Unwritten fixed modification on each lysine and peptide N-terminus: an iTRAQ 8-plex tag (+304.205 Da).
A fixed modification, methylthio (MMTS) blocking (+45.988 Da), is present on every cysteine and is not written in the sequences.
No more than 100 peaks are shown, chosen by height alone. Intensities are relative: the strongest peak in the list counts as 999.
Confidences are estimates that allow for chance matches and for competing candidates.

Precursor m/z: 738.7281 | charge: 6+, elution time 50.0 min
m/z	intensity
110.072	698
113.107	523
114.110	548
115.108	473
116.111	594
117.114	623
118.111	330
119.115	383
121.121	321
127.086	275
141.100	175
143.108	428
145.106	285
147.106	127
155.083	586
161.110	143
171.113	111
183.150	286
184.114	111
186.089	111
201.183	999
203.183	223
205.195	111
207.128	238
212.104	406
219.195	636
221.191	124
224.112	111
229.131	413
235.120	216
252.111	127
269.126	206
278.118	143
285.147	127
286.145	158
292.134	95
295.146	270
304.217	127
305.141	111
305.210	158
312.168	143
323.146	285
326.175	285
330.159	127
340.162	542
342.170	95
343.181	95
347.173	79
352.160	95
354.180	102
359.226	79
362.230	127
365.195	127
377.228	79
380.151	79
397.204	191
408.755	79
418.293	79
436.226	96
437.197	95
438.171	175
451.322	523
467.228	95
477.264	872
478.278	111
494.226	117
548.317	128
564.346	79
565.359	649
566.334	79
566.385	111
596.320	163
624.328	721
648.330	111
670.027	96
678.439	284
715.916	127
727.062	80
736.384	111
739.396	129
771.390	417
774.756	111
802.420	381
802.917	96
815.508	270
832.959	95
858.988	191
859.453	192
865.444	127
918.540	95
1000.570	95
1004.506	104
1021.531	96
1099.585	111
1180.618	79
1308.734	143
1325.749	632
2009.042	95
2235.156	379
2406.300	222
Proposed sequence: GDFFPPERPQQLPHGLGGIGMGLGPGGQPIDANHLNK, fairly confident, 90%
Formula: C184[13C]14H308N56[15N]2O55S; Precursor error: +0.7 ppm; Share of listed intensity explained: 52%; Protein match: Heterogeneous nuclear ribonucleoprotein M (HNRNPM, P52272); Residues: 286-322; Measured neutral mass: 4426.325 Da
Peaks accounted for:
  110.072 Imm-H
  113.107 reporter
  114.110 reporter
  115.108 reporter
  116.111 reporter
  117.114 reporter
  118.111 reporter
  119.115 reporter
  121.121 reporter
  212.104 int GPG
  269.126 int GPGG
  305.210 whole tag
  323.146 int ANH
  340.162 int PGGQ
  354.180 int PQQ
  362.230 b1
  365.195 int NHL
  438.171 int DANH
  451.322 y1
  477.264 b2
  565.359 y2
  624.328 b3
  670.027 b15^3
  678.439 y3
  771.390 b4
  802.420 b11^2
  802.917 b11^2+i
  815.508 y4
  832.959 y13^2
  1000.570 y6
  1004.506 b15^2
  1308.734 y9-NH3
  1325.749 y9
  2235.156 b18

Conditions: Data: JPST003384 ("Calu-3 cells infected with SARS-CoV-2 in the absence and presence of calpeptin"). Sample: Homo sapiens. Cell lysate proteins digested and fractionated (apparently cation exchange, CEX fractions); 85 min LC gradient on a TripleTOF 5600. Recorded for this sample: strain: Calu-3; material: cells. Protein digestion was performed with trypsin. Data were collected on TripleTOF 5600.